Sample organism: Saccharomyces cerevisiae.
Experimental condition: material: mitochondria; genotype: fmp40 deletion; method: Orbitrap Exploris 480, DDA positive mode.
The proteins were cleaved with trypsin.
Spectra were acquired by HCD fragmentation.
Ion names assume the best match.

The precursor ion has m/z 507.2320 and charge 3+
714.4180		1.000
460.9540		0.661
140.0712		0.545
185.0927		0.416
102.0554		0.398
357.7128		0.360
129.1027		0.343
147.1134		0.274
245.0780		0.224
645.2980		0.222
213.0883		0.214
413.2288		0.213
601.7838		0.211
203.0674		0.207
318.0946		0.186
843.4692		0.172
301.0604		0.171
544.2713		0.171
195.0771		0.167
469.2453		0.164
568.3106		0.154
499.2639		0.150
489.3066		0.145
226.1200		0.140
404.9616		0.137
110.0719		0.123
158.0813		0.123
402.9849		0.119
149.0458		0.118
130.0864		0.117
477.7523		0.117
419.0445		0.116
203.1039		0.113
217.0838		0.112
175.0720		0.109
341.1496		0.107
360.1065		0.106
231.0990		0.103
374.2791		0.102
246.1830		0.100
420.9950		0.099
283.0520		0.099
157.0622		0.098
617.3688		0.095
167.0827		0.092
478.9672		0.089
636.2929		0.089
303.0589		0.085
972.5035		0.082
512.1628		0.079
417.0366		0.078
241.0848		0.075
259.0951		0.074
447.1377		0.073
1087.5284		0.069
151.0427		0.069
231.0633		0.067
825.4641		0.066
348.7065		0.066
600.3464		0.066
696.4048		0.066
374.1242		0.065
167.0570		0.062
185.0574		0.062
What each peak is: 147.1134 [y1] | 246.1830 [y2] | 374.2791 [y3] | 489.3066 [y4] | 617.3688 [y5] | 714.4180 [y6] | 357.7128 [y6++] | 843.4692 [y7] | 972.5035 [y8] | 1087.5284 [y9] | 544.2713 [y9++] | 601.7838 [y10++] | 645.2980 [y11++] | 231.0990 [b2] | 129.1027 [y1-H2O] | 130.0864 [y1-NH3] | 600.3464 [y5-NH3] | 696.4048 [y6-H2O] | 348.7065 [y6-H2O++] | 413.2288 [y7-H2O++] | 477.7523 [y8-H2O++] | 636.2929 [y11-H2O++] | 213.0883 [b2-H2O] | 102.0554 [a1] | 203.1039 [a2] | 175.0720 [SD-CO internal] | 185.0574 [SD-H2O internal] | 203.0674 [SD internal] | 217.0838 [DE-CO internal] | 226.1200 [PQ internal] | 231.0633 [DD internal] | 241.0848 [EE-H2O internal] | 245.0780 [DE internal] | 259.0951 [EE internal] | 318.0946 [SDD internal] | 341.1496 [PQD internal] | 360.1065 [DDE internal] | 374.1242 [DEE internal] | 447.1377 [SDDE internal] | 469.2453 [PQDK internal] | 568.3106 [PQDKV internal]
Putative peptide: ETSDDEEPQDKVK, probability 99%
Chemical formula: C61H98N16O29
Precursor mass error: +3.7 ppm
Share of listed intensity explained: 64%
Backbone bonds with an ion: 11 of 12
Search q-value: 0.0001
Order not shown by the fragments: E1-T2